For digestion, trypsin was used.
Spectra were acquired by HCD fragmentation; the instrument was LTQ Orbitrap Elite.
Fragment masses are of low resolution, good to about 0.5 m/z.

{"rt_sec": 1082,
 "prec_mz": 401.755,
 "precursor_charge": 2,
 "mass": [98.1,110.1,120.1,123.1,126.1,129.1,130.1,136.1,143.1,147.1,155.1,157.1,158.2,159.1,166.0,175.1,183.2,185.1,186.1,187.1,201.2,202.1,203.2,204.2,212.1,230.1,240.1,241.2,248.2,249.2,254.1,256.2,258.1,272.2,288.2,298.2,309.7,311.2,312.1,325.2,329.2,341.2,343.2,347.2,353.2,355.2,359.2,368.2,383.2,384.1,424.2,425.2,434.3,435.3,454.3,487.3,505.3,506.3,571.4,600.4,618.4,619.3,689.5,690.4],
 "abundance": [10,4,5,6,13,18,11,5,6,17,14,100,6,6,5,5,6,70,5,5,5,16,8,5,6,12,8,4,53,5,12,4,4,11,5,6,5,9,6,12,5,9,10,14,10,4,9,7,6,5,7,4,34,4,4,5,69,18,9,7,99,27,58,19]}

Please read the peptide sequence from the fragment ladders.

The precursor's neutral mass is 801.495 Da, given m/z 401.755 and charge 2+.

y series, read from the C-terminus, beginning at water plus a proton (19.018):
y1 147.1: +128.1 = K/Q
y2 248.2: +101.1 = T
y3 347.2: +99.0 = V
y4 434.3: +87.1 = S
y5 505.3: +71.0 = A
y6 618.4: +113.1 = L/I
y7 689.5: +71.1 = A
Beyond the last y ion, up to the whole peptide (MH+): 113.0 = L/I

From a start of one proton (1.007), the b ions read from the N-terminal end:
b2 185.1: +184.1 = a gap (could be A + L/I, or P + S, in either order)
b3 298.2: +113.1 = L/I

The match is LAIASVTK (calculated mass 801.496 Da). The steps do not tell L from I or K from Q, so the letters chosen there are not shown by the ladders.

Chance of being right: 99%
Annotation: 129.1 -> y1-H2O, 147.1 -> y1, 157.1 -> a2, 185.1 -> b2, 230.1 -> y2-H2O, 248.2 -> y2, 298.2 -> b3, 309.7 -> y6^2+, 329.2 -> y3-H2O, 347.2 -> y3, 434.3 -> y4, 435.3 -> y4 isotope, 487.3 -> y5-H2O, 505.3 -> y5, 506.3 -> y5 isotope, 600.4 -> y6-H2O, 618.4 -> y6, 619.3 -> y6 isotope, 689.5 -> y7, 690.4 -> y7 isotope